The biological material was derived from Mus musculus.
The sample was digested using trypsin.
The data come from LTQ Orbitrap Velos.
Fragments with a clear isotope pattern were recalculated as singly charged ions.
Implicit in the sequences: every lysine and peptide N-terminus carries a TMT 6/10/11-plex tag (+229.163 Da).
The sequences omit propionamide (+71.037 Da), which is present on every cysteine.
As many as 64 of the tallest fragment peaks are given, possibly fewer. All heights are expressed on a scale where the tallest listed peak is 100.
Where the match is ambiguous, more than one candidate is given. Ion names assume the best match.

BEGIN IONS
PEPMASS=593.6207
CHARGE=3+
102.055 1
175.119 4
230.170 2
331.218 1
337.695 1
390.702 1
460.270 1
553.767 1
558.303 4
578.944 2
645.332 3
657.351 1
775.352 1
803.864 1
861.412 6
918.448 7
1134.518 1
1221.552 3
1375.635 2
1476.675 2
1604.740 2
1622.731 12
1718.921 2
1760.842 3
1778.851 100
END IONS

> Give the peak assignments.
[(175.119, "y1 +R"), (558.303, "y5"), (645.332, "y6 +S"), (861.412, "y8 +SE"), (337.695, "b5(2+)"), (918.448, "b7 +ED"), (1134.518, "b9 +SE"), (1221.552, "b10 +S"), (1375.635, "b12 +PG"), (1476.675, "b13 +T"), (1604.740, "b14 +Q"), (657.351, "b5-NH3"), (1778.851, "p"), (102.055, "imm(E)"), (230.170, "cleaved tag")]

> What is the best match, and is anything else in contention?
1. SSGGREDSESPGTQR - 0.99

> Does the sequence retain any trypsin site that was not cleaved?
After R5; 1 in total.

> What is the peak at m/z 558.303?
m/z 558.303, ion y5, the last 5 residues (PGTQR), charge 1+.

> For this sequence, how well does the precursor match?
Theory gives m/z 593.6204; the error is then +0.5 ppm.

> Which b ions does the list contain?
b5, b7, b9, b10, b12, b13 and b14.